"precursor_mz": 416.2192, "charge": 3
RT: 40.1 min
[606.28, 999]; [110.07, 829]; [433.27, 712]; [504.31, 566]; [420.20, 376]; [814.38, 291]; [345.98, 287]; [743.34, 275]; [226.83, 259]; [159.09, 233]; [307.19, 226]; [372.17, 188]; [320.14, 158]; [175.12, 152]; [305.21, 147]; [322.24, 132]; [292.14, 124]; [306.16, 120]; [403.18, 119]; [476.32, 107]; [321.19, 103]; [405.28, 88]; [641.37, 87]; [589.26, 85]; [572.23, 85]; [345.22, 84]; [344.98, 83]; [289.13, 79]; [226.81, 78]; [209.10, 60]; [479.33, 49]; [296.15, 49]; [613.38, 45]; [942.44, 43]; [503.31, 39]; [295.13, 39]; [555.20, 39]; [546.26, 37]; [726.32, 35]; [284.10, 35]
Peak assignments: y4 = 606.28, imm(H) = 110.07, b1 = 433.27, b2 = 504.31, y3 = 420.20, y6 = 814.38, y5 = 743.34, imm(W) = 159.09, y5^2+ = 372.17, y1 = 175.12, cleaved tag = 305.21, y2 = 306.16, y3-NH3 = 403.18, a2 = 476.32, b3^2+ = 321.19, a1 = 405.28, b3 = 641.37, y4-NH3 = 589.26, y2-NH3 = 289.13, AH internal = 209.10, a3 = 613.38, y4-NH3^2+ = 295.13, y5-NH3 = 726.32
Sequence: [TMTpro]-QAHWNMR
Confidence in the match: secure, 99%
Mods: a TMTpro tag on the N-terminus | Formula: C48[13C]7H84N16[15N]2O13S | Backbone bonds with an ion: 6 of 6 | Order not shown by the fragments: none

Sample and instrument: Proteins were digested with trypsin. Measurements were performed with Orbitrap Fusion Lumos as the instrument.